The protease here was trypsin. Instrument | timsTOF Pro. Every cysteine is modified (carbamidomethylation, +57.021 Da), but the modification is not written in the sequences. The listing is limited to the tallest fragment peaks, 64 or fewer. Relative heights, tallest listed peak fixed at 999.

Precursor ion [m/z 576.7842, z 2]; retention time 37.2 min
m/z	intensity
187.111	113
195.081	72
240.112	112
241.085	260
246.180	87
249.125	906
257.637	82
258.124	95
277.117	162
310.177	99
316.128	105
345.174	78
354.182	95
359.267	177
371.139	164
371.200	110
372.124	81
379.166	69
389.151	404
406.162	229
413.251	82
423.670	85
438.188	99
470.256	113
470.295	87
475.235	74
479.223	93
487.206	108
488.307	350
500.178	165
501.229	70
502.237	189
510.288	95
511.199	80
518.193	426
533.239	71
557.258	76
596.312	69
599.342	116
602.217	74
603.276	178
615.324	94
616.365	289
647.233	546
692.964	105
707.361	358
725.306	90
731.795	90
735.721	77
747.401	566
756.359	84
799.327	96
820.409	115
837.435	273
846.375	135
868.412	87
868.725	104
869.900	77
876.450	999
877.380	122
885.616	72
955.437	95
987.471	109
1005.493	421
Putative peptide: FEEMQEIVK, probability 99%
Chemical formula: C51H81N11O17S
Monoisotopic mass: 1151.5533 Da
Bond coverage: 7 of 8
Assignments: 246.180: y2, 249.125: a2, 277.117: b2, 359.267: y3, 371.139: internal EMQ-H2O, 389.151: internal EMQ, 406.162: b3, 470.295: y4-H2O, 488.307: y4, 518.193: internal EEMQ, 599.342: y5-NH3, 616.365: y5, 747.401: y6, 876.450: y7, 987.471: y8-H2O, 1005.493: y8